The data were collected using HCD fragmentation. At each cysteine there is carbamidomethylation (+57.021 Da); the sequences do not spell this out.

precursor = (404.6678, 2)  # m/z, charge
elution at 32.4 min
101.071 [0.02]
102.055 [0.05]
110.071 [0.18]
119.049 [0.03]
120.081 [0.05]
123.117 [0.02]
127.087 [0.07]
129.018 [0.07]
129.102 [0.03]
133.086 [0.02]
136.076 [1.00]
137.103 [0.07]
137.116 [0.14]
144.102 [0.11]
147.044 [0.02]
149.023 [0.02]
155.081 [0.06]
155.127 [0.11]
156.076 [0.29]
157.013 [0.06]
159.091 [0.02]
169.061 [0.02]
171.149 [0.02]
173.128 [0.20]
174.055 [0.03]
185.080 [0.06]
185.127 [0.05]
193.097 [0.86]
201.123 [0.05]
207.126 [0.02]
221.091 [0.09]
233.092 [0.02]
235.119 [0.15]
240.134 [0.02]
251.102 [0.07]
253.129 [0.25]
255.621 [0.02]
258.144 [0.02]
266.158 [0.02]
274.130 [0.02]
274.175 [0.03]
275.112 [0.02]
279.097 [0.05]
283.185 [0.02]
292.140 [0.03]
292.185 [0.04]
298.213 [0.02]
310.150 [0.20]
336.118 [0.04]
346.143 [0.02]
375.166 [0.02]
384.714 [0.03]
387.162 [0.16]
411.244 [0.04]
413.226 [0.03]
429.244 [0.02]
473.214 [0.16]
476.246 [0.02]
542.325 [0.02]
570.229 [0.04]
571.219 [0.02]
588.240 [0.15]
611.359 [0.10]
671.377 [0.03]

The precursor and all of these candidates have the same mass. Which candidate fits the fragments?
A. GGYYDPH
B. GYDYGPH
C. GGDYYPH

B = GYDYGPH. Matches (b and y ions) = 2 for A, 7 for B and 2 for C.

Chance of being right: 99%
Assigned peaks: 110.071 = imm H, 127.087 = int GP-CO, 136.076 = imm Y, 155.081 = int GP, 156.076 = y1, 193.097 = a2, 221.091 = b2, 235.119 = y2-H2O, 251.102 = int YD-CO, 253.129 = y2, 279.097 = int YD, 292.140 = y3-H2O, 310.150 = y3, 336.118 = b3, 473.214 = y4, 570.229 = y5-H2O, 588.240 = y5